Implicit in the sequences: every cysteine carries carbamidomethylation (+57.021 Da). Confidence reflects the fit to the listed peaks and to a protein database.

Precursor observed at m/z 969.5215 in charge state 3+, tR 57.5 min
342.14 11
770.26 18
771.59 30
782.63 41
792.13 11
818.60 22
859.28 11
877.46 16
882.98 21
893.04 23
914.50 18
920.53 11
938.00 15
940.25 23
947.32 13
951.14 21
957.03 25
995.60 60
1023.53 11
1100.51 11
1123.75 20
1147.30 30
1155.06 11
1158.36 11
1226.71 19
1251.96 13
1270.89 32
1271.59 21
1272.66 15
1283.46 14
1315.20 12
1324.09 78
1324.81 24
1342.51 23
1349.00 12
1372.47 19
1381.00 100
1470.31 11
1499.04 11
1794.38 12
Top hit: NNILSQAAQSMLAQANQQPQGVLQLLQ
Conf.: 90%
Precursor mass error: +11.9 ppm | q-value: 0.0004 | Order not shown by the fragments: N1-I3, L4-Q9, S10-M11, Q14-A15, N16-Q17, P19-Q20, G21-V22, L23-L25
Fragment assignments:
342.14 11 b3
770.26 18 y7
771.59 30 b15++
782.63 41 unknown
792.13 11 unknown
818.60 22 unknown
859.28 11 unknown
877.46 16 unknown
882.98 21 unknown
893.04 23 unknown
914.50 18 unknown
920.53 11 unknown
938.00 15 unknown
940.25 23 b9
947.32 13 b18-H2O++
951.14 21 unknown
957.03 25 unknown
995.60 60 y9
1023.53 11 unknown
1100.51 11 unknown
1123.75 20 y10
1147.30 30 b22++
1155.06 11 unknown
1158.36 11 b11
1226.71 19 unknown
1251.96 13 unknown
1270.89 32 unknown
1271.59 21 b12
1272.66 15 b12 isotope
1283.46 14 unknown
1315.20 12 b25-H2O++
1324.09 78 b25++
1324.81 24 unknown
1342.51 23 b13
1349.00 12 unknown
1372.47 19 unknown
1381.00 100 b26++
1470.31 11 unknown
1499.04 11 unknown
1794.38 12 unknown

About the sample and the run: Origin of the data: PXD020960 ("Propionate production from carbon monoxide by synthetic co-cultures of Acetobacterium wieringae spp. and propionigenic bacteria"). Species in the dataset: Acetobacterium wieringae and Anaerotignum neopropionicum DSM 3847. Sample details: strain: Acetobacterium wieringae strain JM + Anaerotignum neopropionicum DSM 3847; material: cell pellet; treatment: carbon monoxide with 20 mM acetate; medium: basal medium with 1 mM formate, 0.1 g/L yeast extract, 20 mM acetate, CO/N2/CO2 (50:30:20) headspace; time: day 15; extract: SDS lysate, in-gel trypsin digest; fraction: gel slice 2. Proteolysis was carried out with trypsin. Instrument: LTQ Orbitrap (fragmentation by CID). Fragment tolerance: 0.5 m/z.